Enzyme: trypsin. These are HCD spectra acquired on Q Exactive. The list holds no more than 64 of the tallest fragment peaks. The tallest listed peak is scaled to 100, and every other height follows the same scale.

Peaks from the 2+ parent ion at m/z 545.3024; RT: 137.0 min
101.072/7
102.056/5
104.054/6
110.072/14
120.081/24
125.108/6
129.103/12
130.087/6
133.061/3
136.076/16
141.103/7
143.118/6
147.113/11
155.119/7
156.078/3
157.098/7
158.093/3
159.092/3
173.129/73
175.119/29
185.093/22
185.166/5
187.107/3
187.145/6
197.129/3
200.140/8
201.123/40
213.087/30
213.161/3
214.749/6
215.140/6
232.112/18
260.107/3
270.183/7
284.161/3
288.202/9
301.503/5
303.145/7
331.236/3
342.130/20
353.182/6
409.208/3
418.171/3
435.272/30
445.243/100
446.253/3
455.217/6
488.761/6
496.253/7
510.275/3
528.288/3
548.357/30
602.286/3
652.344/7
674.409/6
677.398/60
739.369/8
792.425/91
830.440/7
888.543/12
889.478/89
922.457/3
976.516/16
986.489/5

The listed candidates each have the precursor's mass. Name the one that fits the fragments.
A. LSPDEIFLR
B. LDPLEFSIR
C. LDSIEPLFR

A
Number of matched b and y ions: 11 for A, 4 for B and 4 for C.

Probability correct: 99%
Fragment assignments: imm E at 102.06, imm F at 120.08, internal SP-CO at 157.10, y1-NH3 at 158.09, a2 at 173.13, y1 at 175.12, internal SP at 185.09, b2 at 201.12, internal PD at 213.09, a3 at 270.18, y2 at 288.20, internal PDE at 342.13, y3 at 435.27, y7++ at 445.24, internal PDEI at 455.22, y8++ at 488.76, y4 at 548.36, internal PDEIF at 602.29, y5 at 677.40, y6 at 792.43, y7 at 889.48, y8 at 976.52